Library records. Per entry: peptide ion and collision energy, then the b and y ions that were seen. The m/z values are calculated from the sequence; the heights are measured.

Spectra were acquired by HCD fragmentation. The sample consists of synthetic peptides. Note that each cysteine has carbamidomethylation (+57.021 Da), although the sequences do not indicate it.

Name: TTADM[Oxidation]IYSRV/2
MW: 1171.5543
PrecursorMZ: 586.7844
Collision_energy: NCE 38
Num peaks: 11
118.086 5 y1
203.103 33 b2
274.187 9 y2
361.219 30 y3
389.167 8 b4
524.283 100 y4
637.367 67 y5
784.402 21 y6
899.429 32 y7
970.466 22 y8
1071.514 3 y9

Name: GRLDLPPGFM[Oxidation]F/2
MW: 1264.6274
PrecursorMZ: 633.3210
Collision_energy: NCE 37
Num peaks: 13
166.086 94 y1
214.130 5 b2
313.122 20 y2
326.692 11 b6++
403.730 7 b8++
442.241 100 b4
477.264 6 b9++
555.325 70 b5
614.264 11 y5
652.378 15 b6
711.317 12 y6
806.452 70 b8
953.520 31 b9

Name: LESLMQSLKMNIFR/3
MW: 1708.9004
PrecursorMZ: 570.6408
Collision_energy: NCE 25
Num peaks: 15
175.119 1 y1
243.134 22 b2
330.166 3 b3
404.729 1 y6++
504.787 2 y8++
549.314 1 y4
568.816 4 y9++
634.336 11 y10++
680.355 2 y5
690.878 7 y11++
734.394 100 y12++
798.915 23 y13++
808.450 1 y6
921.534 1 y7
1008.566 1 y8

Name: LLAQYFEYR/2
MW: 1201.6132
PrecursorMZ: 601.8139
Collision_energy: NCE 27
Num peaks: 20
175.119 5 y1
227.175 95 b2
298.213 17 b3
307.650 1 y4++
338.182 19 y2
389.182 1 y5++
426.271 7 b4
453.211 6 y6++
467.225 11 y3
488.730 7 y7++
545.272 4 y8++
589.334 3 b5
614.293 33 y4
736.403 1 b6
777.357 55 y5
865.445 1 b7
905.415 31 y6
976.452 100 y7
1028.509 1 b8
1089.536 9 y8

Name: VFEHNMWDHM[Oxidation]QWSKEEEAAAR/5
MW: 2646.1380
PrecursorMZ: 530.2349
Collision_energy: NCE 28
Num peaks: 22
175.119 40 y1
246.156 35 y2
247.144 9 b2
317.193 59 y3
388.183 8 y7++
388.230 99 y4
484.558 13 y12+++
495.746 15 y9++
517.273 72 y5
568.586 19 y14+++
588.786 22 y10++
624.936 11 b14+++
627.289 10 b5
630.613 31 y15+++
646.315 68 y6
652.815 14 y11++
674.293 37 y16+++
712.307 70 y17+++
726.333 44 y12++
757.993 58 y18+++
758.329 100 b6
775.358 58 y7

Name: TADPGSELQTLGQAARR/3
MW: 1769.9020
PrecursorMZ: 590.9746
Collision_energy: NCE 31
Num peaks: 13
173.092 19 b2
175.119 5 y1
288.119 14 b3
329.691 1 y6++
436.757 1 y8++
500.786 2 y9++
557.328 7 y10++
621.849 4 y11++
665.365 8 y12++
693.876 22 y13++
742.402 100 y14++
799.916 25 y15++
835.434 4 y16++

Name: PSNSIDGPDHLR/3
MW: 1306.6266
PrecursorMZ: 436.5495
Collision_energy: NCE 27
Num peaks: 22
175.119 14 y1
185.092 19 b2
213.135 12 y3++
288.203 9 y2
299.135 7 b3
319.174 26 y5++
347.685 100 y6++
386.167 22 b4
405.199 19 y7++
425.262 23 y3
461.741 10 y8++
499.251 4 b5
505.257 22 y9++
540.289 15 y4
562.278 27 y10++
605.794 50 y11++
614.278 13 b6
637.342 16 y5
694.363 41 y6
809.390 48 y7
922.474 6 y8
1009.506 7 y9

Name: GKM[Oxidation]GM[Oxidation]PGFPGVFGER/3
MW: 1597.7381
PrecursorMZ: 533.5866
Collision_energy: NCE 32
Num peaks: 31
167.083 1 b3++
175.119 9 y1
181.095 1 y3++
186.124 2 b2
254.629 2 y4++
269.112 1 b5++
304.162 2 y2
304.164 2 y5++
317.638 1 b6++
333.159 1 b3
346.149 9 b7++
361.183 13 y3
381.201 73 y7++
390.181 1 b4
419.683 8 b8++
454.735 2 y8++
468.209 1 b9++
496.720 1 b10++
508.251 34 y4
531.772 2 y10++
537.216 6 b5
605.290 1 y11++
607.320 12 y5
664.341 41 y6
691.290 10 b7
761.394 100 y7
838.359 11 b8
908.462 4 y8
965.484 2 y9
992.433 1 b10
1062.537 1 y10

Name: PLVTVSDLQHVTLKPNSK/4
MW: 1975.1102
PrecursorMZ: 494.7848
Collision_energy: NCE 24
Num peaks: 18
147.113 18 y1
211.144 90 b2
310.213 33 b3
411.260 29 b4
422.251 29 y11+++
445.241 39 y4
489.604 54 y13+++
512.301 45 y9++
522.626 16 y14+++
556.309 56 y15+++
576.330 33 y10++
589.332 91 y16+++
632.872 20 y11++
690.386 37 y12++
712.388 21 b7
733.902 100 y13++
783.436 52 y14++
833.960 54 y15++

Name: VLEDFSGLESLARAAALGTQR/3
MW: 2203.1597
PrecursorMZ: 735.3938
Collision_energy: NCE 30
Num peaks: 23
175.119 3 y1
213.160 37 b2
342.202 5 b3
457.229 6 b4
461.247 3 y4
472.275 1 y9++
507.794 2 y10++
564.336 2 y11++
574.331 2 y5
604.298 2 b5
607.852 11 y12++
645.368 3 y6
672.373 14 y13++
716.405 1 y7
728.915 7 y14++
757.426 36 y15++
787.442 2 y8
800.942 56 y16++
861.435 1 b8
874.476 36 y17++
931.990 54 y18++
996.511 100 y19++
1053.053 13 y20++

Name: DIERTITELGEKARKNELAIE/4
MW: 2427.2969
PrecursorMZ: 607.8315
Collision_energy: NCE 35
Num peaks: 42
148.060 97 y1
229.118 7 b2
257.635 1 b4++
261.145 14 y2
308.158 2 b5++
332.182 1 y3
358.161 1 b3
364.701 1 b6++
415.224 4 b7++
479.746 1 b8++
486.260 1 b13+++
490.947 1 y13+++
514.262 2 b4
522.296 1 y9++
538.293 1 b14+++
580.992 1 b15+++
586.343 1 y10++
615.310 11 b5
619.006 1 b16+++
629.320 1 b11++
650.865 1 y11++
662.020 5 b17+++
679.375 10 y12++
691.055 8 y18+++
699.715 19 b18+++
723.394 100 b19+++
728.394 14 b6
728.886 1 b13++
734.069 7 y19+++
735.917 5 y13++
761.089 30 b20+++
800.439 3 y14++
806.936 1 b14++
829.441 3 b7
850.963 4 y15++
958.484 11 b8
992.527 1 b17++
1049.069 3 b18++
1071.568 2 b9
1084.587 4 b19++
1128.589 1 b10
1257.632 1 b11